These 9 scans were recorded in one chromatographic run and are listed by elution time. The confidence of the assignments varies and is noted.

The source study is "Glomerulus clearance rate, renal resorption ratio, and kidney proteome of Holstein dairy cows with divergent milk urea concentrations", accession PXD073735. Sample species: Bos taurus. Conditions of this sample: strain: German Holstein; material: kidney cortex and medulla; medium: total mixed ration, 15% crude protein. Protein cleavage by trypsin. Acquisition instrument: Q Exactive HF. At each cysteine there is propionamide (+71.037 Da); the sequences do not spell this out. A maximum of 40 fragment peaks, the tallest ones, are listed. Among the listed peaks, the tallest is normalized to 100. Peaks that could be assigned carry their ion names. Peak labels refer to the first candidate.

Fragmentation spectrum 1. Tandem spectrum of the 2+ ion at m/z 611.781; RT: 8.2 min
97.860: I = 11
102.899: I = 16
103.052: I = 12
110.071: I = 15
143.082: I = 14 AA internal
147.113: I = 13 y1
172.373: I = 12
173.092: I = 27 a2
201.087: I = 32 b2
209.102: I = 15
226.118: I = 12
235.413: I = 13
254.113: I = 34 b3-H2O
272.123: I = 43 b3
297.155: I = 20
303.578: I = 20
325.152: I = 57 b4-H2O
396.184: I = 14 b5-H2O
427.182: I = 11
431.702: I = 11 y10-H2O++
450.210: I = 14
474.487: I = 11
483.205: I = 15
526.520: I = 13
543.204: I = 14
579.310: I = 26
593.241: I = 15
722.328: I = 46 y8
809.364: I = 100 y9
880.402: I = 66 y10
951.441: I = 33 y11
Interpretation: EAAAASGGSASSEK (probable)
Intensity explained: 65%
Protein match: Electron transfer flavoprotein subunit alpha, mitochondrial (ETFA, Q2KJE4)

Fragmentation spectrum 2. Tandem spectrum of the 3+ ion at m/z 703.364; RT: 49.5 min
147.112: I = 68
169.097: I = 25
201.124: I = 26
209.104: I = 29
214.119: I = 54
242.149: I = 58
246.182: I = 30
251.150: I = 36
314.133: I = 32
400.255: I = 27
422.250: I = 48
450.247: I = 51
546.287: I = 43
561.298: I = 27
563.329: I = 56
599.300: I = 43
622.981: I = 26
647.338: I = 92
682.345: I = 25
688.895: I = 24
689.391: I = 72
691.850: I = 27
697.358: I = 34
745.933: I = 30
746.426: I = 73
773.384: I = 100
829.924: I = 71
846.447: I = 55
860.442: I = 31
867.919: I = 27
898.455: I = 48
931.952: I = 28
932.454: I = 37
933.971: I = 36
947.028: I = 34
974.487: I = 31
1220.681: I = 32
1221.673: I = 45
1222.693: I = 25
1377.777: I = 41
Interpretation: no confident match

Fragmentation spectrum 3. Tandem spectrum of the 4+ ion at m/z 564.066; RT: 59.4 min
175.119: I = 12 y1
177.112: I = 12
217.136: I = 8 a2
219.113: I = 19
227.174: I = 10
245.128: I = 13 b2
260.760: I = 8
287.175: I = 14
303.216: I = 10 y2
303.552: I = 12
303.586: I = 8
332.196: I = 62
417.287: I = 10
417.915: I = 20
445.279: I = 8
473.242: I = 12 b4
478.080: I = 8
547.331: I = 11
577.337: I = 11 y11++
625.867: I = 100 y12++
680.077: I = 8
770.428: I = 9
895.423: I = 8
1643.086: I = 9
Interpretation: PFVELDTSLPAGRVPAGLEKR as its M+1 isotope (probable)
Intensity explained: 42%

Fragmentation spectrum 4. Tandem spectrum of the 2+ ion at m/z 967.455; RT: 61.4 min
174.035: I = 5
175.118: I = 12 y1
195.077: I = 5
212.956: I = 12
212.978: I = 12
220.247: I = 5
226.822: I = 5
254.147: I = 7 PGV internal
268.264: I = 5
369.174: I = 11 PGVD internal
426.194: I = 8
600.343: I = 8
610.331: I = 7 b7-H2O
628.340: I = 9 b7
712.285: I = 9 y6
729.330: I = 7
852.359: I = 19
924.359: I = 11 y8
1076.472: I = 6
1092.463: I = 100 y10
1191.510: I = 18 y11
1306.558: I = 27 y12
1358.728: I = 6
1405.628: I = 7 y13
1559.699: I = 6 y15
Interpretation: GFIGPGVDVPAPDM[+31.9898]STGER (unlikely)

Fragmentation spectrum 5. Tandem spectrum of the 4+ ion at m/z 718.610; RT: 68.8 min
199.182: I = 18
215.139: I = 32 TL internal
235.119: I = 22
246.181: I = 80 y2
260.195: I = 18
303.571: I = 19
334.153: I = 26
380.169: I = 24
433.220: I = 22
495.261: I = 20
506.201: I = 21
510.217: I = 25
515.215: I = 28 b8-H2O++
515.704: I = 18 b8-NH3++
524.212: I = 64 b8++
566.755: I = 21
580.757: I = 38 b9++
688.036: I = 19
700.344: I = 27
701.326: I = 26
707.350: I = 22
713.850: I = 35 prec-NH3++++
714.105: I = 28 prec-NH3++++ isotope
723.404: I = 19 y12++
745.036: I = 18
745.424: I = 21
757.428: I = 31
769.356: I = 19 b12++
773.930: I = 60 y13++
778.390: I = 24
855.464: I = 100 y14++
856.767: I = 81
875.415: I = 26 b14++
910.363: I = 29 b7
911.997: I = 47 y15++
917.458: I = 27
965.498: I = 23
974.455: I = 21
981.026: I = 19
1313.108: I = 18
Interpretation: CKDDEFTHLYTLIVRPNNTYEVK as its M+2 isotope (probable)
Intensity explained: 50%
Protein match: Calreticulin (CALR, P52193)

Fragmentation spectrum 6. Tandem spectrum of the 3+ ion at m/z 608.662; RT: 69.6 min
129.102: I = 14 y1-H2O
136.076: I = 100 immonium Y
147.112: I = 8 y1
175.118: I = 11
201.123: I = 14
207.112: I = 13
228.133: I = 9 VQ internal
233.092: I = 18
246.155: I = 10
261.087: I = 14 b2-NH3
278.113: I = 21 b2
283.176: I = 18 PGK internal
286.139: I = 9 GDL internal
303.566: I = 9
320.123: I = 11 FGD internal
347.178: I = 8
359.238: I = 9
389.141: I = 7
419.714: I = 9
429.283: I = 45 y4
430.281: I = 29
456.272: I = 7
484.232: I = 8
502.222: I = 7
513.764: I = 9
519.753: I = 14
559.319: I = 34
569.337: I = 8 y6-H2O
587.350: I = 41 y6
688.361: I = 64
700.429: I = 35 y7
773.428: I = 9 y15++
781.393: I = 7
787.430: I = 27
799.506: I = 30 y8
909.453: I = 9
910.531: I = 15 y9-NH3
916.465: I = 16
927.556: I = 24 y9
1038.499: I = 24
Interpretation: YNSFGDLVQVLGTPGKK as its M+1 isotope (probable)
Intensity explained: 53%
Protein match: NHL repeat-containing protein 3 (NHLRC3, A0A3Q1LRT0)

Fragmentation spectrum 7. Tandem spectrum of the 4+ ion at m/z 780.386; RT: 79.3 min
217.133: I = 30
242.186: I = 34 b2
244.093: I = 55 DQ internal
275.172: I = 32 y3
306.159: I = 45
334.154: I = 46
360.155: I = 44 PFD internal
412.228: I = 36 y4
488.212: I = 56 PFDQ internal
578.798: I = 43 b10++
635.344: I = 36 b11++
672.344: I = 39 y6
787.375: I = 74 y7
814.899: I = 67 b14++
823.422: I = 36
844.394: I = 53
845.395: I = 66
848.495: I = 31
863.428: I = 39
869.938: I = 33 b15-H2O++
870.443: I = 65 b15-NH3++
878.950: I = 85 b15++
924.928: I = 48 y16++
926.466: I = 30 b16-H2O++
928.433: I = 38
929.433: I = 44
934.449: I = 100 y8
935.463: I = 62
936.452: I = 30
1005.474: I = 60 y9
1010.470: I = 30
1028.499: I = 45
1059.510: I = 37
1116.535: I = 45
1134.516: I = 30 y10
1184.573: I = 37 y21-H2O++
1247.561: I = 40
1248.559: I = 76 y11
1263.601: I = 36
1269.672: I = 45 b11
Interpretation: IKVDEFVTHSLPFDQINEAFDLM[+15.9949]HAGK as its M+1 isotope (probable)
Intensity explained: 60%
Protein match: Alcohol dehydrogenase class-3 (ADH5, Q3ZC42)

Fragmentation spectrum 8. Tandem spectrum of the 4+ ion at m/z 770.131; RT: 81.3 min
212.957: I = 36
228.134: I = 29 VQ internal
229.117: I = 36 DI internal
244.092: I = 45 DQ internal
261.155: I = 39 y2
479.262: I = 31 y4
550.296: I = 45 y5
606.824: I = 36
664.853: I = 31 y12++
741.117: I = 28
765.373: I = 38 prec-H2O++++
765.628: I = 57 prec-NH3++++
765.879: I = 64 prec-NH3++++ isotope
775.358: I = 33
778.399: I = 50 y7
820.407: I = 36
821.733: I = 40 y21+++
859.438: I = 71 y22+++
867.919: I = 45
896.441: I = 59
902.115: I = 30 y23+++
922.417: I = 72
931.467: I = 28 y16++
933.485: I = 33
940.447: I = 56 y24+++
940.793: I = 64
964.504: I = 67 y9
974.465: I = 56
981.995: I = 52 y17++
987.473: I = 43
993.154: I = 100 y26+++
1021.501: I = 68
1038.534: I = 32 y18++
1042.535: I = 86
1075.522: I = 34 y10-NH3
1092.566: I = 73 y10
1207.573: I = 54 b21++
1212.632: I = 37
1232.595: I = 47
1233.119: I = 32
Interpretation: VGTDQLEEEITKFEEHVQSVDIAAFNK as its M+1 isotope (probable); or VGTDQ[+0.9840]LEEEITKFEEHVQSVDIAAFNK (unlikely)
Intensity explained: 58%

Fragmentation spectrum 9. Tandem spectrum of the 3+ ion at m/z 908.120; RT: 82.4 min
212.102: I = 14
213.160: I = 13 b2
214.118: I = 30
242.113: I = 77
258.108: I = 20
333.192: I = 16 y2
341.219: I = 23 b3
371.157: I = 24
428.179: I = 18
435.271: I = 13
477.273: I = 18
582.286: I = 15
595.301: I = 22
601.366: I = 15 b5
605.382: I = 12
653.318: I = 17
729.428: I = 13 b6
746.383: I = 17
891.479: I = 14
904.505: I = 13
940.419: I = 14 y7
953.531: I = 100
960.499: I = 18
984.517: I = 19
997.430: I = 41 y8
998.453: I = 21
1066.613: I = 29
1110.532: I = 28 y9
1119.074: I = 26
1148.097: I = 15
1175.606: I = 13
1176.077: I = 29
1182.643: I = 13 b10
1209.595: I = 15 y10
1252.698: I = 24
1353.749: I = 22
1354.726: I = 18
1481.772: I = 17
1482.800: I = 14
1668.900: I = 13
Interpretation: VLQLFQPNELQ[+0.9840]AMVIGNTNYDWK (possible); or VLQLFQPN[+0.9840]ELQAMVIGNTNYDWK (unlikely); or VLQLFQPNELQAMVIGNTNYDWK as its M+1 isotope (unlikely)
Protein match: Probable E3 ubiquitin-protein ligase HERC4 (HERC4, A0A3Q1LS42)